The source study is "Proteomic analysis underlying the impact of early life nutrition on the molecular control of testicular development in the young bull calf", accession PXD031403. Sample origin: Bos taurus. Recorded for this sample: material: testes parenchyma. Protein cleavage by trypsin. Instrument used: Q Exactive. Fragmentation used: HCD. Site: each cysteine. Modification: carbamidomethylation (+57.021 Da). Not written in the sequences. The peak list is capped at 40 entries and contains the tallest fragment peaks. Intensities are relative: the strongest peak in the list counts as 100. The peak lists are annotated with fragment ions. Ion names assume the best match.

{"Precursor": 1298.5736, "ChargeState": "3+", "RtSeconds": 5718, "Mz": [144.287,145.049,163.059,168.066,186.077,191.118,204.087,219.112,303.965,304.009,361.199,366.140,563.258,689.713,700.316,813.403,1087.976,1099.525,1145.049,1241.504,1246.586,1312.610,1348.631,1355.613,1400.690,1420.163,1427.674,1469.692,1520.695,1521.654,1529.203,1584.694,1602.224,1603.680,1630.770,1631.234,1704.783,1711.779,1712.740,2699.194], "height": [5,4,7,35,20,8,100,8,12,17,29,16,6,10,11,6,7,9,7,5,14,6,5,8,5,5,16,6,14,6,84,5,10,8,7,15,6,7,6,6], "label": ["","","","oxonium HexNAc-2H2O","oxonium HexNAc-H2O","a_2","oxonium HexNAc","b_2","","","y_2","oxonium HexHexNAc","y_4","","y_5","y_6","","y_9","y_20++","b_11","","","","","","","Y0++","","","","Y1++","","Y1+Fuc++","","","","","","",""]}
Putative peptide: FAESMGFINEDLSTN[Glycan:HexNAc2Hex3Fuc1]VSQALHSDWR selected as M+1, 90%
Formula: C164H250N36O71S; Bond coverage: 8 of 24; Protein: N(4)-(Beta-N-acetylglucosaminyl)-L-asparaginase (AGA, F1MGY9); Organism: Bos taurus; Precursor neutral mass: 3892.699 Da (M+1 peak)